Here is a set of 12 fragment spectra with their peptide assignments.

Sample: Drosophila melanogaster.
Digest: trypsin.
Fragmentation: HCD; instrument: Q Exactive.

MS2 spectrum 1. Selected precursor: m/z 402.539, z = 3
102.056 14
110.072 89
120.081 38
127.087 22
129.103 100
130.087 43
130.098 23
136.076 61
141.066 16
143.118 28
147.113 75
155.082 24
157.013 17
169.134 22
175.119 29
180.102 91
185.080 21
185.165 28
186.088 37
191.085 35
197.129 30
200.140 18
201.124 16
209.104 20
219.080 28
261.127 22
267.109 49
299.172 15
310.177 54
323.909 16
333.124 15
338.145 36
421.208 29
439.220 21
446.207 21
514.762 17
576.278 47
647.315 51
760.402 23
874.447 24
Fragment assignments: 147.113 y1 +K, 310.177 y2 +Y, 439.220 y3 +E, 576.278 y4 +H, 647.315 y5 +A, 760.402 y6 +I, 874.447 y7 +N, 261.127 b2 +IM(+15.99), 446.207 b4 +AN, 129.103 y1-H2O, 130.087 y1-NH3, 421.208 y3-H2O, 197.129 b2-CH4SO, 186.088 int AN, 191.085 int M(+15.99)A-CO, 209.104 int AH, 219.080 int M(+15.99)A, 267.109 int HE, 299.172 int ANI, 333.124 int M(+15.99)AN, 338.145 int AHE, 102.056 imm E, 110.072 imm H, 136.076 imm Y
Candidates, best first:
1. IM(+15.99)ANIAHEYK 99%

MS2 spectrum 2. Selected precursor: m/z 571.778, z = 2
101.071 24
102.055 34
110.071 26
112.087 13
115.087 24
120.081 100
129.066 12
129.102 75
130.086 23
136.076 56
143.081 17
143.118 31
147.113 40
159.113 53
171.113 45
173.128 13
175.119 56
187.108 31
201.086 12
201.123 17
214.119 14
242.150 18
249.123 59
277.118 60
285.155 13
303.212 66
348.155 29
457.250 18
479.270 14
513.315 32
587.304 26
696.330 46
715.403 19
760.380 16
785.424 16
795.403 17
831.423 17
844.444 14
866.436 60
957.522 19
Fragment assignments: 175.119 y1 +R, 303.212 y2 +K, 696.330 y5 +YDD, 795.403 y6 +V, 866.436 y7 +A, 277.118 b2 +FE, 348.155 b3 +A, 249.123 a2, 143.118 int AV-CO, 171.113 int AV, 201.086 int EA, 102.055 imm E, 112.087 imm R-NH3, 120.081 imm F, 136.076 imm Y
Candidates, best first:
1. FEAVYDDKR 99%

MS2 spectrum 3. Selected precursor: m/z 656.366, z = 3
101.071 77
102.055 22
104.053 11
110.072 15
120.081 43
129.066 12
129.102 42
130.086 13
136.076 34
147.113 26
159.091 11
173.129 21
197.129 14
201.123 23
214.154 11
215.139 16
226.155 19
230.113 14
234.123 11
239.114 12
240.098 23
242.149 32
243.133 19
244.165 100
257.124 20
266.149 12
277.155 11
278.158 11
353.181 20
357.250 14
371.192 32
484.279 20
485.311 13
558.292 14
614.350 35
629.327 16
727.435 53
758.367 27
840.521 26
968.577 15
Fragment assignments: 147.113 y1 +K, 244.165 y2 +P, 357.250 y3 +L, 485.311 y4 +Q, 614.350 y5 +E, 727.435 y6 +L, 840.521 y7 +L, 968.577 y8 +Q, 201.123 b2 +VT, 558.292 b5 +TQQ, 629.327 b6 +A, 758.367 b7 +E, 129.102 y1-H2O, 130.086 y1-NH3, 226.155 y2-H2O, 173.129 a2, 214.154 int LQ-CO, 215.139 int EL-CO, 230.113 int TQ, 242.149 int LQ, 243.133 int EL, 257.124 int QQ, 353.181 int ELQ-H2O, 371.192 int ELQ, 484.279 int QLLE, 101.071 imm Q, 102.055 imm E
Candidates, best first:
1. VTTQQAELQQLLEQLPK 99%

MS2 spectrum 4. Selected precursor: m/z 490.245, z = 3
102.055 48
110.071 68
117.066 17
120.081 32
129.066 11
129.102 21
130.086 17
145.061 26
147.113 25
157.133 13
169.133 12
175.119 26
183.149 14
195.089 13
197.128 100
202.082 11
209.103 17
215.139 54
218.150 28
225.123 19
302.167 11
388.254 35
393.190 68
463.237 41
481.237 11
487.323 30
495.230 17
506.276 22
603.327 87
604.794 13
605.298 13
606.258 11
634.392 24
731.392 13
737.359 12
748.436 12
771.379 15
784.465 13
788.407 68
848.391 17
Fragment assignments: 175.119 y1 +R, 393.190 y3 +SM, 506.276 y4 +L, 603.327 y5 +P, 302.167 y5^2+, 731.392 y6 +Q, 788.407 y7 +G, 463.237 y8^2+ +H, 771.379 y7-NH3, 604.794 y11-H2O^2+, 225.123 b2-H2O, 848.391 b8-H2O, 102.055 a1, 215.139 a2, 195.089 int HG, 209.103 int AH, 110.071 imm H, 605.298 y11-H2O^2+ iso1
Candidates, best first:
1. ELETAHGQPLSMR 99%

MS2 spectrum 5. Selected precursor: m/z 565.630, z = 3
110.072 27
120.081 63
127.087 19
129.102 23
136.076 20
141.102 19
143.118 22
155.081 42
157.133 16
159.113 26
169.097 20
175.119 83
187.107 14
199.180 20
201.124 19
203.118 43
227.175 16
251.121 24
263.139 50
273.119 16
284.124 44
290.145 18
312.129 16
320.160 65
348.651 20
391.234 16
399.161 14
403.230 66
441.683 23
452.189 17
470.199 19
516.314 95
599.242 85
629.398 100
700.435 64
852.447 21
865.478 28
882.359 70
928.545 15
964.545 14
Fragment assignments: 175.119 y1 +R, 290.145 y2 +D, 403.230 y3 +L, 516.314 y4 +L, 629.398 y5 +L, 700.435 y6 +A, 928.545 y8 +DL, 312.129 b3 +SSH, 399.161 b4 +S, 470.199 b5 +A, 599.242 b6 +E, 348.651 b7^2+ +P, 882.359 b9 +AD, 441.683 b9^2+, 273.119 y2-NH3, 452.189 b5-H2O, 141.102 int PA-CO, 169.097 int PA, 199.180 int LL-CO, 227.175 int LL, 284.124 int PAD, 110.072 imm H
Candidates, best first:
1. SSHSAEPADLALLLDR 99%

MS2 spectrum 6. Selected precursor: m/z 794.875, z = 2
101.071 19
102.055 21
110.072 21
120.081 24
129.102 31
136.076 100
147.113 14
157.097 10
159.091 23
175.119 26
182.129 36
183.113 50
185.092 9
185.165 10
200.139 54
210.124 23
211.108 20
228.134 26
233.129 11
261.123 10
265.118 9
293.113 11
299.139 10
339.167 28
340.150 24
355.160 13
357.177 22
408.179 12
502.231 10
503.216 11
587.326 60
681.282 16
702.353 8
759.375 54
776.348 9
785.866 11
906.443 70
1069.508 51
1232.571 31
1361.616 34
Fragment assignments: 175.119 y1 +R, 587.326 y5, 702.353 y6 +D, 759.375 y7 +G, 906.443 y8 +F, 1069.508 y9 +Y, 1232.571 y10 +Y, 1361.616 y11 +E, 228.134 b2 +QV, 357.177 b3 +E, 210.124 b2-H2O, 211.108 b2-NH3, 339.167 b3-H2O, 340.150 b3-NH3, 502.231 b4-H2O, 503.216 b4-NH3, 101.071 a1, 200.139 a2, 785.866 precursor-H2O^2+, 265.118 int EY-CO, 293.113 int EY, 102.055 imm E, 120.081 imm F, 136.076 imm Y
Candidates, best first:
1. QVEYYFGDANLNR 99%

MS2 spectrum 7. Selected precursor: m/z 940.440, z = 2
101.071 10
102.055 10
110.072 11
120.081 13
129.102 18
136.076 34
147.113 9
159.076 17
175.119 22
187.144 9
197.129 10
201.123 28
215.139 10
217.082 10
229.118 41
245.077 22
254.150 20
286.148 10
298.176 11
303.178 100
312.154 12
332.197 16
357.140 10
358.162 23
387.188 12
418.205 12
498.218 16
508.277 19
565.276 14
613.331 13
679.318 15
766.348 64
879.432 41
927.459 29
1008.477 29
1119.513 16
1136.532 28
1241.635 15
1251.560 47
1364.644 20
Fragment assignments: 175.119 y1 +R, 303.178 y2 +Q, 418.205 y3 +D, 565.276 y4 +F, 679.318 y5 +N, 766.348 y6 +S, 879.432 y7 +I, 1008.477 y8 +E, 1136.532 y9 +Q, 1251.560 y10 +D, 1364.644 y11 +L, 159.076 b2 +GT, 387.188 b4 +LD, 286.148 y2-NH3, 1119.513 y9-NH3, 254.150 b3-H2O, 498.218 b5-H2O, 187.144 int TL-CO, 197.129 int TL-H2O, 201.123 int IS, 215.139 int TL, 217.082 int DE-CO, 229.118 int LD, 245.077 int DE, 358.162 int LDE, 101.071 imm Q, 102.055 imm E, 120.081 imm F
Candidates, best first:
1. GTLDELDQEISNFDQR 99%

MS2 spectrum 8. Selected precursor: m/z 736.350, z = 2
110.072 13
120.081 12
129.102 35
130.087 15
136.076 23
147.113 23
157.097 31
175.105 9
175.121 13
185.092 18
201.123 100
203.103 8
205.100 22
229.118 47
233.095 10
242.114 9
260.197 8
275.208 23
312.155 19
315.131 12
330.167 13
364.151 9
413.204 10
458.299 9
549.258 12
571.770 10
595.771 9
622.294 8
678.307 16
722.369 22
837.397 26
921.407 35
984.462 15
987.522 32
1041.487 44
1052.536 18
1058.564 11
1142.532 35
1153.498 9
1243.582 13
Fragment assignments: 147.113 y1 +K, 275.208 y2 +K, 722.369 y7, 837.397 y8 +D, 984.462 y9 +F, 1041.487 y10 +G, 1142.532 y11 +T, 571.770 y11^2+, 1243.582 y12 +T, 622.294 y12^2+, 229.118 b2 +DL, 330.167 b3 +T, 129.102 y1-H2O, 130.087 y1-NH3, 312.155 b3-H2O, 413.204 b4-H2O, 201.123 a2, 185.092 int TT-H2O, 203.103 int TT, 120.081 imm F
Candidates, best first:
1. DLTTGFDSSTGDKK 99%

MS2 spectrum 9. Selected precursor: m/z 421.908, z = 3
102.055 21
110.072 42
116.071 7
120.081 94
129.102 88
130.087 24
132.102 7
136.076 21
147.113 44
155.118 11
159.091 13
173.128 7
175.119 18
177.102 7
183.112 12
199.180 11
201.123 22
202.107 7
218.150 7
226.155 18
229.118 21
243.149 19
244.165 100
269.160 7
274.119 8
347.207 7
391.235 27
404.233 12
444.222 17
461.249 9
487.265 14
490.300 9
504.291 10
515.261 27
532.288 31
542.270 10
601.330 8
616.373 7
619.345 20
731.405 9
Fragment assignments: 147.113 y1 +K, 244.165 y2 +P, 391.235 y3 +F, 490.300 y4 +V, 619.345 y5 +E, 347.207 b3 +KFA, 461.249 b4 +N, 532.288 b5 +A, 129.102 y1-H2O, 130.087 y1-NH3, 226.155 y2-H2O, 601.330 y5-H2O, 444.222 b4-NH3, 515.261 b5-NH3, 504.291 a5, 201.123 int EV-CO, 229.118 int EV, 102.055 imm E, 120.081 imm F
Candidates, best first:
1. KFANALEVFPK 99%

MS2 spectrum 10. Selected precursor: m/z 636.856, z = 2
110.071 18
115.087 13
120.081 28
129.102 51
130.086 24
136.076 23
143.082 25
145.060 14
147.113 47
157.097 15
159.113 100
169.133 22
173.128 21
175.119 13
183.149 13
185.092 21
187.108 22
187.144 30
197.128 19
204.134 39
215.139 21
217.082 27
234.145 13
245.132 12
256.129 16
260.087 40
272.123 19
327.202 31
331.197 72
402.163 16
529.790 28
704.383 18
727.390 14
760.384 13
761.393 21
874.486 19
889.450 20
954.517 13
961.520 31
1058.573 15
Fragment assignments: 147.113 y1 +K, 704.383 y6, 874.486 y8 +AV, 961.520 y9 +S, 1058.573 y10 +P, 529.790 y10^2+, 215.139 b2 +LT, 129.102 y1-H2O, 130.086 y1-NH3, 197.128 b2-H2O, 187.144 a2, 256.129 int PSA
Candidates, best first:
1. LTPSAVSDELIK 90%

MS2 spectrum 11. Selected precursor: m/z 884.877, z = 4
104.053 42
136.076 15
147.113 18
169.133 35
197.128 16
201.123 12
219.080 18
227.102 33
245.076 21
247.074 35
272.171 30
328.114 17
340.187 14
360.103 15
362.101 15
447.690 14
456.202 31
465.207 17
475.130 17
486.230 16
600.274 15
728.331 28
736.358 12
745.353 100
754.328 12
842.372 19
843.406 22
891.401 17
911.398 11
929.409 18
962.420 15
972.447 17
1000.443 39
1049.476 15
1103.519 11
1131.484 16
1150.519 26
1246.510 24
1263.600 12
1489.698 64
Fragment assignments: 147.113 y1 +K, 891.401 y7, 1049.476 y9 +SA, 1150.519 y10 +T, 1263.600 y11 +I, 1489.698 y13 +PE, 745.353 y13^2+, 843.406 y15^2+ +PV, 486.230 b4, 600.274 b5 +N, 728.331 b6 +Q, 842.372 b7 +N, 929.409 b8 +S, 465.207 b8^2+, 1000.443 b9 +A, 1131.484 b10 +M, 1246.510 b11 +D, 911.398 b8-H2O, 456.202 b8-H2O^2+, 972.447 a9, 169.133 int PV-CO, 197.128 int PV, 219.080 int MD-CO, 227.102 int PE, 245.076 int DE, 247.074 int MD, 328.114 int DDP, 340.187 int PEI, 360.103 int DED, 362.101 int DMD, 475.130 int DEDD, 104.053 imm M
Candidates, best first:
1. ERAENQNSAMDMDEDDPVPEITSAHFEEAMK 98%

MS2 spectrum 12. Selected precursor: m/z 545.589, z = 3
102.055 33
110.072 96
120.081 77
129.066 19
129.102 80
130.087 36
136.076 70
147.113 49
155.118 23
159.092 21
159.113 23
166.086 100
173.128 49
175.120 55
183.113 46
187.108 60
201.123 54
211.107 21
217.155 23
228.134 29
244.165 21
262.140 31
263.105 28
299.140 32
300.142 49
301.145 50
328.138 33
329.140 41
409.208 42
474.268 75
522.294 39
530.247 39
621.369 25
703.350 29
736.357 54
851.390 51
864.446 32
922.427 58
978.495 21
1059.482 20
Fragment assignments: 175.120 y1 +R, 474.268 y4 +GIE, 736.357 y6 +FD, 851.390 y7 +D, 922.427 y8 +A, 1059.482 y9 +H, 530.247 y9^2+, 183.113 b2-CH4SO, 102.055 imm E, 110.072 imm H, 120.081 imm F
Candidates, best first:
1. VM(+15.99)SIEHADFDGIER 90%